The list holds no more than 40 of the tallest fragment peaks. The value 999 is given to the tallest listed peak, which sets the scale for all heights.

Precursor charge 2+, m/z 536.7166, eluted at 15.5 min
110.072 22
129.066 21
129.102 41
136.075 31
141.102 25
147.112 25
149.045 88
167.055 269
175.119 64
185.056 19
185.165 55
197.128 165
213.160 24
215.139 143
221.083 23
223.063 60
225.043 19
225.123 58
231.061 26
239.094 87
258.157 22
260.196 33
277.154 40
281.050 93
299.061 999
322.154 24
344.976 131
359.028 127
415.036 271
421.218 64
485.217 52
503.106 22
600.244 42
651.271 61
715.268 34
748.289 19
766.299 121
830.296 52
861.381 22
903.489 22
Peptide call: ELDDDYM(+15.99)R
ID confidence: high, 90%
PTMs: oxidation on M7 | Mass error: +0.7 ppm | Backbone bonds with an ion: 6 of 7 | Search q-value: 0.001
Peak annotations: Imm-Y = 136.075, y(1) = 175.119, a(2) = 215.139, b(2)-18 = 225.123, y(2)-64 = 258.157, y(2) = 322.154, y(3)-64 = 421.218, y(3) = 485.217, y(4) = 600.244, y(5)-64 = 651.271, y(5) = 715.268, y(6)-64 = 766.299, y(6) = 830.296

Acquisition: Protein digestion was performed with trypsin. Mass spectrometer: Q Exactive. Fragmentation method: HCD.